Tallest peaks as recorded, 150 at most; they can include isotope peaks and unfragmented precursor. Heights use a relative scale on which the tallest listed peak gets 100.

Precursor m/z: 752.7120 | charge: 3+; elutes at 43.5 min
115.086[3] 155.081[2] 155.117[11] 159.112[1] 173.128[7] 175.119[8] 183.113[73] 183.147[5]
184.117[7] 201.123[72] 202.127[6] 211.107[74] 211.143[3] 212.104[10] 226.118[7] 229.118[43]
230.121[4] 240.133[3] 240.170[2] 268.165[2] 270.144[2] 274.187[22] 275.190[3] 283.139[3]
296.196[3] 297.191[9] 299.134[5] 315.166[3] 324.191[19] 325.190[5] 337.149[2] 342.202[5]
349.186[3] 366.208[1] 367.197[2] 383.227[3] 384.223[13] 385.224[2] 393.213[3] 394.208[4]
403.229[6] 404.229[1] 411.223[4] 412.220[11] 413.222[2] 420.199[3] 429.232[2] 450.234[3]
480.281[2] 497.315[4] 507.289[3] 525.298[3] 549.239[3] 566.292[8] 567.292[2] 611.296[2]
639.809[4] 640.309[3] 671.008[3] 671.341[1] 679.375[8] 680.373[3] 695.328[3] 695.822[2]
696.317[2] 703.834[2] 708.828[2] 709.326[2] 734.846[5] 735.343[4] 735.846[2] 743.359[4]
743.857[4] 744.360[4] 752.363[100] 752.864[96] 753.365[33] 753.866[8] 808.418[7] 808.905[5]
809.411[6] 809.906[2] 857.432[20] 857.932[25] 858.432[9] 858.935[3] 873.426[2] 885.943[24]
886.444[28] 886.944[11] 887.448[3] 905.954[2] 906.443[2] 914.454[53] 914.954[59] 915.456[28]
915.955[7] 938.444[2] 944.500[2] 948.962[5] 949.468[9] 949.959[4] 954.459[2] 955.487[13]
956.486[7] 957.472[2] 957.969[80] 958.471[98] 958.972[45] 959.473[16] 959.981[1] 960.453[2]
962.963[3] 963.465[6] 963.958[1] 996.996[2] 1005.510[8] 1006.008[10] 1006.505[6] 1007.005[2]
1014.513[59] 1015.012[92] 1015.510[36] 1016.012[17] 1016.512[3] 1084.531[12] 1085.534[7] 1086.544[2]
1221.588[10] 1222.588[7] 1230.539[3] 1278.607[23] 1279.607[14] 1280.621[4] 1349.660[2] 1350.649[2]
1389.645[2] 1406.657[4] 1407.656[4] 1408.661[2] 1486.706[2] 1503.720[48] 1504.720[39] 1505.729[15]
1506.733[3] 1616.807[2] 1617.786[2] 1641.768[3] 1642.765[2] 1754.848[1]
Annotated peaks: y1 +R (175.119); y2 +V (274.187); y3 +E (403.229); y4 +Y (566.292); y5 +L (679.375); y6 +E (808.418); y7 +F (955.487); y8 +E (1084.531); y9 +H (1221.588); y9^2+ (611.296); y10 +G (1278.607); y10^2+ (639.809); y11 +Q (1406.657); y11^2+ (703.834); y12 +P (1503.720); y13 +L (1616.807); y13^2+ (808.905); y14^2+ +P (857.432); y15^2+ +G (885.943); y16^2+ +G (914.454); y17^2+ +S (957.969); y18^2+ +L (1014.513); b2 +(ac)-SV (229.118); b3 +L (342.202); b4 +S (429.232); y11-17 (1389.645); y11-17^2+ (695.328); y12-17 (1486.706); y12-18^2+ (743.359); y17-18^2+ (948.962); y18-18^2+ (1005.510); b2-18 (211.107); b3-18 (324.191); b4-18 (411.223); a2 (201.123); internal-GP (155.081); internal-PL-28 (183.147); internal-PL (211.143); internal-GGP (212.104); internal-PQ (226.118); internal-GPL (268.165); internal-PQG (283.139); internal-SGGP (299.134); internal-LSGG (315.166); internal-PQGH (420.199); internal-PQGHE (549.239); a2 M+1 (202.127); b2 M+1 (230.121); y2 M+1 (275.190); y3 M+1 (404.229); y4 M+1 (567.292); y10^2+ M+1 (640.309); y5 M+1 (680.373); y12-18^2+ M+1 (743.857); y12-18^2+ M+2 (744.360); y13^2+ M+1 (809.411); y13^2+ M+2 (809.906); y14^2+ M+1 (857.932); y14^2+ M+2 (858.432); y14^2+ M+3 (858.935); y15^2+ M+1 (886.444); y15^2+ M+2 (886.944); y15^2+ M+3 (887.448); y16^2+ M+1 (914.954); y16^2+ M+2 (915.456); y16^2+ M+3 (915.955); y17-18^2+ M+1 (949.468); y7 M+1 (956.486); y17^2+ M+1 (958.471); y17^2+ M+2 (958.972); y17^2+ M+3 (959.473); y18-18^2+ M+1 (1006.008); y18-18^2+ M+2 (1006.505); y18-18^2+ M+3 (1007.005); y18^2+ M+1 (1015.012); y18^2+ M+2 (1015.510); y18^2+ M+3 (1016.012); y8 M+1 (1085.534); y8 M+2 (1086.544); y9 M+1 (1222.588); y10 M+1 (1279.607); y10 M+2 (1280.621); y11 M+1 (1407.656); y11 M+2 (1408.661); y12 M+1 (1504.720); y12 M+2 (1505.729); y12 M+3 (1506.733)
Peptide: (ac)-SVLSGGPLPQGHEFELYEVR
Posterior probability: 0.99
Next best: none found
PTMs: acetylation on the N-terminus | Explained intensity: 73% | Cleavages seen: 18 of 19 | Protein's organism: Homo sapiens | Neutral mass: 2255.114 Da

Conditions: The specimen is from Homo sapiens. The proteins had been digested by trypsin. Fragmentation used: HCD.